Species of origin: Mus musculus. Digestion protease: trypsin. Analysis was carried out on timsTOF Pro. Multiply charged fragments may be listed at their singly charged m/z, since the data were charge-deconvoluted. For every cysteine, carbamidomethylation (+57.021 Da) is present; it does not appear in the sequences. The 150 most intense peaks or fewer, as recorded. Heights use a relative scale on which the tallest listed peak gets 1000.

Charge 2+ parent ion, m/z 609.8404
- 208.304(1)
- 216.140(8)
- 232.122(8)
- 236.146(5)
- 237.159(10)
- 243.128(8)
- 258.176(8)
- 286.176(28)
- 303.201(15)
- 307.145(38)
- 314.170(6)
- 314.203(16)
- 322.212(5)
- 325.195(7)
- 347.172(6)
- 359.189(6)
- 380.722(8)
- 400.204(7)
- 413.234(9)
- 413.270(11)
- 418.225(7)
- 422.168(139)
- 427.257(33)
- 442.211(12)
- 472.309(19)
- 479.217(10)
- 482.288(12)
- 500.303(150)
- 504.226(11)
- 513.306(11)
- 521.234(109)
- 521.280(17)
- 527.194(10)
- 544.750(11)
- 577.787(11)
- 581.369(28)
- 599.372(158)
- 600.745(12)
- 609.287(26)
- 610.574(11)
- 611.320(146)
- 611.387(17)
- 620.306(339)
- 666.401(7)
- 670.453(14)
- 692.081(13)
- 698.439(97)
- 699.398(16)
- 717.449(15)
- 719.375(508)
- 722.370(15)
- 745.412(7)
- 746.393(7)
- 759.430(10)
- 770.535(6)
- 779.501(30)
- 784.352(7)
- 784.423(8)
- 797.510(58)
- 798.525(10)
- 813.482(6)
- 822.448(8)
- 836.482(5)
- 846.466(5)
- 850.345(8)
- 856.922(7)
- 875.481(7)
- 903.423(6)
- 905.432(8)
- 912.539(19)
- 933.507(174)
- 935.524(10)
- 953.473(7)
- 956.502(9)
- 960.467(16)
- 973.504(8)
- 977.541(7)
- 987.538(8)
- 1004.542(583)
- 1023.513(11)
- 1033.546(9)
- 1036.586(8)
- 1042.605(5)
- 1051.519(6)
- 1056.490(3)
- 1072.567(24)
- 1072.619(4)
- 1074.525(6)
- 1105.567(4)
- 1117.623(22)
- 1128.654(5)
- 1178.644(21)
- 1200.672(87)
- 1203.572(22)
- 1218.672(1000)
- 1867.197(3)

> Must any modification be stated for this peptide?
Yes. To report: hydroxyisobutyrylation on K4.

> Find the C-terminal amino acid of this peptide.
Lysine, K.

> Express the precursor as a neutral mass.
Neutral mass: 1217.666 Da; formula: (m/z − 1.00728) × 2.

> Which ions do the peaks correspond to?
- a3, 258.176
- b3, 286.176
- y2, 307.145
- internal-VVD, 314.170
- y3, 422.168
- a4, 472.309
- b4-H2O, 482.288
- b4, 500.303
- y4, 521.234
- b5-H2O, 581.369
- b5, 599.372
- y5, 620.306
- b6, 698.439
- y6, 719.375
- b7-H2O, 779.501
- b7, 797.510
- b8, 912.539
- y7, 933.507
- y8, 1004.542
- b9, 1072.567
- y9, 1117.623
- precursor, 1218.672

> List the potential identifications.
TLAK[+86.0368]VVVDCK
Chance of being right: 0.90

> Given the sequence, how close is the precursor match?
The error is -2.2 ppm relative to the theoretical m/z of 609.8418.

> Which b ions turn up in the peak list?
b3, b4, b5, b6, b7, b8 and b9.

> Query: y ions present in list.
y2, y3, y4, y5, y6, y7, y8 and y9.

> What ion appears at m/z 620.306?
The ion y5 gives the peak at m/z 620.306; it corresponds to the last 5 residues (VVDCK), charge 1+.